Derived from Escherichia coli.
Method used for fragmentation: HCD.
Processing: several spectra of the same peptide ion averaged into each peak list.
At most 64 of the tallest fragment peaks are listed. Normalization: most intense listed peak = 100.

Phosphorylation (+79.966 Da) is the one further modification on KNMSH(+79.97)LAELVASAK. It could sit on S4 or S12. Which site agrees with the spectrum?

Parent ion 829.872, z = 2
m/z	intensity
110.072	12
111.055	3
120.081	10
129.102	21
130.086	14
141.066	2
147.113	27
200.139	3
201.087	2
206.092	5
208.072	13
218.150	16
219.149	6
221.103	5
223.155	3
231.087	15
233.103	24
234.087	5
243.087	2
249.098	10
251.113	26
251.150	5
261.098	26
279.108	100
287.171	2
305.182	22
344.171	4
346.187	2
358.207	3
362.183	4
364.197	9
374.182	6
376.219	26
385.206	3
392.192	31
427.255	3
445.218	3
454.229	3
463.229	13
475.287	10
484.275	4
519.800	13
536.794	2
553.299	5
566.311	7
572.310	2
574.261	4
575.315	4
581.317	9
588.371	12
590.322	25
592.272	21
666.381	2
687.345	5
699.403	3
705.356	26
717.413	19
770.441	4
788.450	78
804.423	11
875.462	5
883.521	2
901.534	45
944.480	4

Putting the modification on S4 matches y4 at 376.219, y8 at 788.450 and y9 at 901.534; putting it on S12 does not. Assigned site S4: KNMS(+79.97)H(+79.97)LAELVASAK.

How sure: 99%
Explained peaks: {"immonium H": 110.072, "y1-H2O": 129.102, "y1-NH3": 130.086, "y1": 147.113, "y2-H2O": 200.139, "y2": 218.150, "y2 isotope": 219.149, "y3-H2O": 287.171, "y3": 305.182, "a3": 346.187, "y4-H2O": 358.207, "b3": 374.182, "y4": 376.219, "internal LAEL": 427.255, "y5": 475.287, "y6": 588.371, "y7-H2O": 699.403, "y7": 717.413, "y8-H2O": 770.441, "y8": 788.450, "y9-H2O": 883.521, "y9": 901.534}